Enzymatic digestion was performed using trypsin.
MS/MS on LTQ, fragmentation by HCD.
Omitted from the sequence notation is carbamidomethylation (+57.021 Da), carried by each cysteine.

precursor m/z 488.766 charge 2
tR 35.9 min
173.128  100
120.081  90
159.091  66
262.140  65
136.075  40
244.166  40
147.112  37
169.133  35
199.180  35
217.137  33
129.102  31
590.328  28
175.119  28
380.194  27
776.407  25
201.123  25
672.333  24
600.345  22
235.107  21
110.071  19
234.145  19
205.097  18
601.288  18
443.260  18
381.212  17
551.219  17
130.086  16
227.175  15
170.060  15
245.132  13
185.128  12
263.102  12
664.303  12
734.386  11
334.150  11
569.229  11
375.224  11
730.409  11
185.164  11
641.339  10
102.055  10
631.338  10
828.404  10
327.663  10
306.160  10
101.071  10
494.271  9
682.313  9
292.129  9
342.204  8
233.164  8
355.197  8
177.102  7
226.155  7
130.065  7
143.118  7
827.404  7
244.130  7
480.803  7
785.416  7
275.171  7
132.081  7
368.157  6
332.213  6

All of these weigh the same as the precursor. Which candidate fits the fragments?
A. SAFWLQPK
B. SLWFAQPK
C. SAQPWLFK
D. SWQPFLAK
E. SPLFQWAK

Best fit: B
Count of matched b and y ions: 2 for A, 6 for B, 1 for C, 1 for D and 1 for E.

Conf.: near certain
Annotated peaks: immonium Q (101.071); immonium F (120.081); y1-H2O (129.102); y1-NH3 (130.086); y1 (147.112); immonium W (159.091); a2 (173.128); b2 (201.123); y2-H2O (226.155); y2 (244.166); y3-NH3 (355.197); y6-NH3²⁺ (380.194); y4 (443.260); y5 (590.328); y6 (776.407)